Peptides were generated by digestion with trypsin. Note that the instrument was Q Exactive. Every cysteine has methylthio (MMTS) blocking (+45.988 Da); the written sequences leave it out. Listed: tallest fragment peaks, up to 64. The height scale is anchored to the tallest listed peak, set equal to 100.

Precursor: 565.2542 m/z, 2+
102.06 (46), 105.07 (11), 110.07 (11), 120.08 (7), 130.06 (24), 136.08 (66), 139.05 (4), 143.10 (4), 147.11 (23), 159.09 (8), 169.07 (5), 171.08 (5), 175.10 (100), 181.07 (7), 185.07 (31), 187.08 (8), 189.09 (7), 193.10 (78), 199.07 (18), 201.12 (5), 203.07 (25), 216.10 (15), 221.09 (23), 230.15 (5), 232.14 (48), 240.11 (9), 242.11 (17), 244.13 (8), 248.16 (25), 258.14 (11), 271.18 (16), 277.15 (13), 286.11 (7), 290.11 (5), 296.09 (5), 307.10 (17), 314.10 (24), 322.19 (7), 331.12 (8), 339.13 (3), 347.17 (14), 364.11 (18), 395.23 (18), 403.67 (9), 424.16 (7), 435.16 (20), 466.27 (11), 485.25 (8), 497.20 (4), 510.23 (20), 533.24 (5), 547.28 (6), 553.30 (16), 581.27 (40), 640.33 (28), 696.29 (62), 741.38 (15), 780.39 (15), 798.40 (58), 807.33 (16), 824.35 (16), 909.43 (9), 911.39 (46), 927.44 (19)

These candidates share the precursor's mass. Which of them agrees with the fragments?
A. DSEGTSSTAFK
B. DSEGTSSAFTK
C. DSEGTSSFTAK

The answer is B. Matched b and y ion counts: 8 for A, 10 for B and 8 for C.

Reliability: 99%
Matched peaks:
| m/z | ion |
|---|---|
| 798.40 | y8 |
| 102.06 | Imm-E |
| 640.33 | y6 |
| 248.16 | y2 |
| 203.07 | b2 |
| 314.10 | b3-H2O |
| 927.44 | y9 |
| 395.23 | y3 |
| 553.30 | y5 |
| 741.38 | y7 |
| 780.39 | y8-H2O |
| 277.15 | y5++ |
| 466.27 | y4 |
| 909.43 | y9-H2O |
| 120.08 | Imm-F |
| 230.15 | y2-H2O |